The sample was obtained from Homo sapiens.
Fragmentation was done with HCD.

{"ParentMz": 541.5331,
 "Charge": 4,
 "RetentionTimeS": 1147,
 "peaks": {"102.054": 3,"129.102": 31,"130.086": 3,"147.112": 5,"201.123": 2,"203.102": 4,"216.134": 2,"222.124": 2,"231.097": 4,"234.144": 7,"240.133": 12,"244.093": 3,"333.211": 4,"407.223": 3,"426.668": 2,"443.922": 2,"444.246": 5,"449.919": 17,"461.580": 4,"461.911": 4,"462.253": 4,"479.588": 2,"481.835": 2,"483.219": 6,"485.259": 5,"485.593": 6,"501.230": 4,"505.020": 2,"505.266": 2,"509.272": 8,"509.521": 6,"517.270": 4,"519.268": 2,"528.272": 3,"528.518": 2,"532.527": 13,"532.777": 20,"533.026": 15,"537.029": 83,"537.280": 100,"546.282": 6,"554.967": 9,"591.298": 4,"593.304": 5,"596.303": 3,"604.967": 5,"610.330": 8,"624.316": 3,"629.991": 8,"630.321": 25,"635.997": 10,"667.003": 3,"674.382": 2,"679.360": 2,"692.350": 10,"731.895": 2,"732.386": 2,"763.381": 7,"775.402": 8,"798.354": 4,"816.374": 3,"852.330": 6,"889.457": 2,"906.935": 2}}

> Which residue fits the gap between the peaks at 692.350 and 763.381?
The gap comes to 71.031. The residue that fits is alanine (A), residue mass 71.037.

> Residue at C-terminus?
K = lysine.

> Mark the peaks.
147.112 y1 +K, 234.144 y2 +S, 333.211 y3 +V, 462.253 y4 +E, 591.298 y5 +E, 692.350 y6 +T, 763.381 y7 +A, 546.282 y10++ +AEK, 610.330 y11++ +K, 407.223 y11+++, 674.382 y12++ +K, 449.919 y12+++, 731.895 y13++ +D, 775.402 y14++ +S, 517.270 y14+++, 554.967 y15+++ +I, 889.457 y16++ +D, 593.304 y16+++, 635.997 y17+++ +Q, 509.272 y18++++ +K, 501.230 b4, 816.374 b7 +ISD, 129.102 y1-H2O, 130.086 y1-NH3, 216.134 y2-H2O, 444.246 y4-H2O, 240.133 b2-H2O, 483.219 b4-H2O, 596.303 b5-H2O, 798.354 b7-H2O, 528.272 b9-NH3++, 906.935 b16-H2O++, 102.054 a1, 537.029 p-H2O++++, 537.280 p-NH3++++, 201.123 int IS, 203.102 int TE-CO, 231.097 int TE, 244.093 int QD, 509.521 y18++++ isotope

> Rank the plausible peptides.
#1 EKQDISDKKAEKATEEVSK - secure